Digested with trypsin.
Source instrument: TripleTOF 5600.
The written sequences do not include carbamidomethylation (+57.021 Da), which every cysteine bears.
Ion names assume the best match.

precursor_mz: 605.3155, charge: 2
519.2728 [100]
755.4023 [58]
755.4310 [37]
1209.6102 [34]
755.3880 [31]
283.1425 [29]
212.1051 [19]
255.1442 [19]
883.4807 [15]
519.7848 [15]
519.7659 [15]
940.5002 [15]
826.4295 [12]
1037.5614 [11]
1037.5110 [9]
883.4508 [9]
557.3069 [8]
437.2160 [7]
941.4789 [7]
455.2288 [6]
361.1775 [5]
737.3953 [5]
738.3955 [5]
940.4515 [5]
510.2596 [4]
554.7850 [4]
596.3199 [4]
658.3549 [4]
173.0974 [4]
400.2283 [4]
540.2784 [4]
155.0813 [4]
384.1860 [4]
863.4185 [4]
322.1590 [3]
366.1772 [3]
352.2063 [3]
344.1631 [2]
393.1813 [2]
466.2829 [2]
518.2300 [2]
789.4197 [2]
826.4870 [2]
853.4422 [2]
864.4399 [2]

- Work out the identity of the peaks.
  361.18 is y3 +ADR, 557.31 is y5 +PV, 658.35 is y6 +T, 755.40 is y7 +P, 826.43 is y8 +A, 883.45 is y9 +G, 940.50 is y10 +G, 519.27 is y11++ +P, 554.79 is y12++ +A, 384.19 is b5, 455.23 is b6 +A, 344.16 is y3-NH3, 540.28 is y5-NH3, 737.40 is y7-H2O, 510.26 is y11-H2O++, 155.08 is b2-H2O, 366.18 is b5-H2O, 437.22 is b6-H2O, 596.32 is precursor-H2O++, 1209.61 is precursor

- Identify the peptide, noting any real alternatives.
  TAPGGAPTPVADR
Match probability: 99%